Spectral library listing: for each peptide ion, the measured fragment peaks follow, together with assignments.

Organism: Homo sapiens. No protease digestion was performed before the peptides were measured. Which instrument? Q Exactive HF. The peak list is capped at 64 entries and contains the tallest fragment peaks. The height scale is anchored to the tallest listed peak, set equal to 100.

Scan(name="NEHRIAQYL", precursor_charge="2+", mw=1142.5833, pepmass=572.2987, mz=np.array([83.67, 83.68, 83.69, 83.71, 84.08, 86.10, 93.17, 96.17, 98.47, 101.07, 107.44, 108.67, 110.07, 120.08, 129.10, 130.74, 130.75, 132.10, 136.08, 137.37, 166.09, 181.35, 189.56, 210.42, 210.43, 216.10, 226.08, 226.12, 230.15, 240.13, 240.95, 244.09, 244.39, 248.50, 261.16, 295.17, 303.68, 316.19, 361.19, 368.20, 369.70, 373.19, 405.21, 411.22, 416.71, 492.75, 495.65, 520.27, 523.03, 537.25, 563.79, 606.35, 670.49, 721.38, 763.45, 821.44, 849.43, 884.50, 900.51, 1012.50]), height=np.array([3, 14, 7, 2, 4, 13, 2, 3, 2, 4, 4, 2, 3, 3, 8, 7, 24, 7, 30, 2, 3, 2, 2, 3, 3, 6, 4, 3, 3, 3, 2, 5, 2, 2, 4, 16, 5, 10, 3, 5, 5, 4, 3, 6, 7, 8, 3, 5, 4, 6, 8, 7, 4, 11, 8, 5, 100, 11, 30, 14]), assignment=["", "", "", "", "", "immonium L/I", "", "", "", "immonium Q", "", "", "immonium H", "", "", "", "", "y1+", "immonium Y", "", "", "", "", "", "", "a2+", "b2-H2O+", "", "", "", "", "b2+", "", "", "", "y2+", "", "", "b6++", "", "", "", "y3-H2O+", "", "b7-NH3++", "", "", "", "", "b4+", "precursor-NH3++", "", "", "b6+", "y6+", "a7+", "b7+", "", "y7+", "b8+"])
Confidence: 99%

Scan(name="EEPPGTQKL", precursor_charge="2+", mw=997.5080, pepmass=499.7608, mz=np.array([70.07, 72.08, 83.68, 83.68, 83.69, 84.04, 84.08, 86.10, 102.06, 108.36, 120.08, 129.07, 129.10, 130.74, 130.75, 130.76, 132.10, 136.08, 182.08, 189.09, 195.08, 210.61, 213.09, 217.08, 226.16, 231.10, 241.08, 259.09, 260.20, 274.64, 287.65, 296.66, 314.18, 322.19, 338.14, 353.18, 361.71, 384.19, 481.24, 512.28, 523.03, 528.31, 546.33, 609.34, 625.37, 627.35, 643.38, 686.33, 696.36, 723.40, 740.43, 869.49]), height=np.array([13, 1, 1, 3, 1, 4, 6, 7, 2, 1, 1, 1, 7, 1, 4, 1, 2, 1, 1, 3, 3, 2, 3, 2, 1, 10, 6, 5, 2, 1, 1, 1, 1, 4, 2, 1, 3, 1, 4, 1, 1, 1, 3, 6, 1, 3, 18, 2, 1, 6, 100, 2]), assignment=["immonium P", "", "", "", "", "immonium E-H2O", "immonium K-NH3", "immonium L/I", "a1+", "", "", "", "", "", "", "", "y1+", "", "", "", "", "", "", "", "", "a2+", "b2-H2O+", "b2+", "y2+", "", "", "", "", "y6++", "b3-H2O+", "internal PPGT", "y7-H2O++", "internal PGTQ", "internal PPGTQ", "internal PGTQK", "", "y5-H2O+", "y5+", "internal PPGTQK", "y6-H2O+", "", "y6+", "", "", "y7-NH3+", "y7+", ""])
Confidence: 99%

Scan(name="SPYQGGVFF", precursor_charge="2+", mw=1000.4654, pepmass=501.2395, mz=np.array([70.07, 72.08, 73.03, 83.70, 83.71, 83.72, 86.10, 88.08, 89.06, 97.07, 99.08, 109.07, 113.06, 115.08, 117.09, 118.12, 120.08, 123.08, 130.79, 130.79, 130.81, 132.10, 134.09, 136.08, 137.06, 139.07, 149.08, 166.09, 169.09, 181.09, 185.08, 192.13, 209.22, 209.23, 245.19, 265.16, 278.15, 292.13, 313.15, 320.17, 342.18, 345.23, 347.23, 358.63, 381.25, 389.18, 411.17, 423.18, 423.22, 443.13, 455.21, 465.15, 465.19, 476.21, 483.17, 483.20, 483.24, 495.83, 555.22, 590.26, 643.32, 661.33, 689.33, 756.40]), height=np.array([4, 4, 3, 3, 7, 3, 28, 4, 3, 4, 4, 3, 4, 9, 4, 4, 100, 6, 3, 9, 4, 6, 5, 5, 3, 3, 5, 48, 4, 2, 2, 2, 3, 3, 3, 11, 3, 3, 8, 2, 2, 7, 3, 2, 4, 5, 2, 3, 2, 2, 4, 3, 4, 5, 4, 5, 4, 5, 2, 4, 7, 8, 7, 10]), assignment=["immonium P", "immonium V", "", "", "", "", "", "", "", "", "", "", "", "", "", "", "immonium F", "", "", "", "", "", "", "immonium Y", "", "", "", "y1+", "", "", "", "", "", "", "", "", "", "internal YQ", "y2+", "", "internal QGGV", "", "", "", "", "internal PYQ", "", "", "", "", "", "", "", "b4+", "", "", "", "", "", "b6+", "", "a7+", "b7+", ""])
Confidence: 95%

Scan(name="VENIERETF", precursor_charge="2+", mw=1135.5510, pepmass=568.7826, mz=np.array([83.68, 83.68, 84.04, 84.08, 86.10, 93.17, 102.06, 110.07, 112.09, 115.09, 120.08, 129.10, 130.73, 130.74, 130.76, 130.76, 136.08, 165.05, 165.10, 166.09, 173.09, 182.08, 201.09, 201.12, 215.14, 229.12, 233.15, 259.11, 276.14, 295.17, 316.11, 343.16, 399.70, 405.23, 412.71, 455.21, 478.26, 487.26, 523.02, 541.27, 552.28, 577.33, 591.29, 673.12, 681.32, 687.36, 692.34, 705.37, 743.37, 750.43, 751.34, 763.40, 794.41, 802.43, 814.43, 842.43, 857.41, 874.44, 903.49, 908.45, 1020.47, 1037.49, 1136.60, 1136.74]), height=np.array([6, 19, 8, 14, 37, 4, 8, 34, 4, 5, 34, 32, 5, 9, 19, 10, 24, 11, 9, 10, 10, 20, 10, 36, 6, 23, 5, 5, 9, 7, 9, 7, 8, 6, 12, 8, 9, 5, 8, 16, 7, 5, 7, 4, 24, 10, 6, 29, 8, 5, 12, 11, 14, 5, 44, 100, 5, 5, 7, 61, 6, 10, 31, 24]), assignment=["", "", "immonium E-H2O", "", "immonium L/I", "", "immonium E", "", "immonium R-NH3", "", "immonium F", "", "", "", "", "", "", "", "", "y1+", "", "", "", "a2+", "", "b2+", "", "", "", "", "", "b3+", "", "", "", "", "", "", "", "", "y4+", "", "", "", "y5+", "", "", "", "", "", "", "", "y6+", "", "", "", "", "", "", "y7+", "y8-NH3+", "y8+", "", ""])
Confidence: 99%

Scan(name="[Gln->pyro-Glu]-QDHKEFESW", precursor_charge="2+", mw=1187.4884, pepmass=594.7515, mz=np.array([83.69, 84.08, 86.10, 110.07, 120.08, 129.10, 130.76, 130.77, 136.08, 159.09, 166.09, 185.09, 188.07, 205.10, 230.15, 233.10, 274.12, 288.14, 292.13, 294.18, 301.15, 318.18, 336.13, 364.13, 381.15, 395.23, 478.71, 492.22, 500.22, 514.26, 515.28, 529.28, 603.26, 621.26, 642.32, 659.35, 663.28, 671.38, 732.30, 740.34, 768.33, 770.41, 800.42, 809.43, 825.38, 853.45, 871.46, 877.42, 879.36, 897.38, 928.52, 938.40, 966.39, 984.41, 1002.42, 1023.52, 1038.43, 1058.56, 1142.50, 1152.48, 1170.48, 1170.59, 1188.50, 1188.64]), height=np.array([17, 23, 13, 10, 32, 74, 17, 9, 7, 39, 10, 6, 81, 58, 15, 5, 6, 8, 61, 11, 11, 8, 10, 16, 7, 8, 6, 15, 7, 12, 13, 6, 14, 19, 6, 6, 6, 6, 5, 12, 17, 19, 8, 10, 13, 13, 15, 6, 5, 65, 7, 10, 29, 63, 6, 15, 8, 8, 11, 8, 31, 43, 91, 100]), assignment=["", "immonium K-NH3", "", "immonium H", "immonium F", "", "", "", "", "immonium W", "", "", "", "y1+", "", "", "y2-H2O+", "", "y2+", "", "", "", "a3+", "b3+", "", "", "", "b4+", "", "", "", "", "b5-H2O+", "b5+", "", "", "", "", "", "a6+", "b6+", "", "", "", "y6+", "", "", "", "b7-H2O+", "b7+", "", "", "b8-H2O+", "b8+", "", "", "", "", "", "", "", "", "precursor+", ""])
Confidence: 99%

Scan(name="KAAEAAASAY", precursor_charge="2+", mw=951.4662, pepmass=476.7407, mz=np.array([70.07, 72.08, 74.06, 74.10, 83.69, 83.70, 84.04, 84.08, 86.10, 100.11, 101.07, 102.06, 110.07, 118.12, 120.08, 129.10, 130.77, 130.78, 136.08, 141.07, 142.09, 159.08, 165.05, 173.08, 182.08, 183.11, 200.14, 201.12, 207.11, 208.80, 212.10, 219.13, 226.16, 229.15, 231.10, 247.13, 251.07, 253.12, 257.12, 261.16, 272.12, 341.16, 343.16, 390.69, 414.20, 426.21, 433.18, 447.35, 453.25, 458.26, 459.22, 460.25, 471.26, 494.81, 523.06, 542.29, 558.96, 613.33, 682.35, 700.36, 753.39, 771.40, 934.45, 953.46]), height=np.array([37, 18, 7, 5, 8, 5, 8, 45, 15, 4, 7, 6, 11, 4, 8, 59, 9, 3, 49, 4, 3, 7, 38, 9, 100, 4, 3, 3, 4, 6, 4, 5, 4, 4, 3, 4, 4, 19, 4, 5, 4, 4, 3, 5, 4, 5, 4, 4, 3, 10, 14, 3, 7, 25, 3, 18, 3, 9, 26, 11, 9, 9, 5, 41]), assignment=["", "", "", "", "", "", "immonium E-H2O", "immonium K-NH3", "", "", "", "immonium E", "", "", "", "", "", "", "immonium Y", "", "", "", "", "", "y1+", "b2-NH3+", "b2+", "", "", "", "", "", "", "", "", "", "", "y2+", "", "", "internal AAE", "", "internal AAEA", "", "", "", "", "", "b5-H2O+", "", "", "", "b5+", "", "", "b6+", "", "b7+", "b8-H2O+", "b8+", "b9-H2O+", "b9+", "", ""])
Confidence: 99%